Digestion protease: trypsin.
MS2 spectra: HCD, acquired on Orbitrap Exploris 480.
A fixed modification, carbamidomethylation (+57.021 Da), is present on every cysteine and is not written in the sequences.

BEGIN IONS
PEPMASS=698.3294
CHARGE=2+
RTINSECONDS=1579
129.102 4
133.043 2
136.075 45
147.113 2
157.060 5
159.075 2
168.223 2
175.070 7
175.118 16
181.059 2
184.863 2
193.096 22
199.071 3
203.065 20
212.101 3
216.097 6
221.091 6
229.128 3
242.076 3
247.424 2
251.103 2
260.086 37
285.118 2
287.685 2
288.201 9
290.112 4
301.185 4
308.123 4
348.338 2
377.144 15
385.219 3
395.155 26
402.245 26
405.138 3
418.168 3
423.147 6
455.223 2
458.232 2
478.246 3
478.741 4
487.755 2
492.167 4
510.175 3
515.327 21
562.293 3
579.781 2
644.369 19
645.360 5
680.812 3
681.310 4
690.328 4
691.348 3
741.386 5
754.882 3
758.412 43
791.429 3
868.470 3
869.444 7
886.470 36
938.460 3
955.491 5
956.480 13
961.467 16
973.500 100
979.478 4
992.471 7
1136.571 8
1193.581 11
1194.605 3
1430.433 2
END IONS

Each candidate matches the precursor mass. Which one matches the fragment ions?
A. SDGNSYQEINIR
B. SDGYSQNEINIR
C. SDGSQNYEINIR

Result: B, SDGYSQNEINIR.

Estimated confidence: near certain, 99%
Marked peaks:
136.075: imm Y
175.070: a2
175.118: y1
193.096: GY-CO internal
203.065: b2
216.097: SQ internal
221.091: GY internal
242.076: b3-H2O
251.103: YS internal
260.086: b3
288.201: y2
290.112: GYS-H2O internal
308.123: GYS internal
385.219: y3-NH3
395.155: a4
402.245: y3
405.138: b4-H2O
423.147: b4
478.246: y8-H2O++
478.741: y8-NH3++
492.167: b5-H2O
510.175: b5
515.327: y4
644.369: y5
741.386: y6-NH3
758.412: y6
869.444: y7-NH3
886.470: y7
955.491: y8-H2O
956.480: y8-NH3
973.500: y8
1136.571: y9
1193.581: y10